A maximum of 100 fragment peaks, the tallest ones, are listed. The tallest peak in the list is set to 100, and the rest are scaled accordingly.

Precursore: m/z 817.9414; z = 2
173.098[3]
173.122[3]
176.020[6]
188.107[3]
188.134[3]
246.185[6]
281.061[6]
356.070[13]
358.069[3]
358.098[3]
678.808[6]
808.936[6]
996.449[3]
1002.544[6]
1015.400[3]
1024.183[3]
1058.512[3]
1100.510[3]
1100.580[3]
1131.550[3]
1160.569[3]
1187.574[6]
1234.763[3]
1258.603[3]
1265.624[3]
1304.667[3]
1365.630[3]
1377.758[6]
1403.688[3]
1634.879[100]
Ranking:
1. KELFDEKIETAVGR, probability 0.60
Annotation: 1002.544 = y(9); 1377.758 = y(12) +LFD; 1304.667 = b(11); 808.936 = p-H2O^2; 1634.879 = p

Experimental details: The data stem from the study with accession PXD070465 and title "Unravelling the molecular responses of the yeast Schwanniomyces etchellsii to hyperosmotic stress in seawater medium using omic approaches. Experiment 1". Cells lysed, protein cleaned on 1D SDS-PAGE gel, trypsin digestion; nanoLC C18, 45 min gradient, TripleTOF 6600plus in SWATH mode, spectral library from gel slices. Digested with trypsin. The spectra were recorded on TripleTOF 6600+.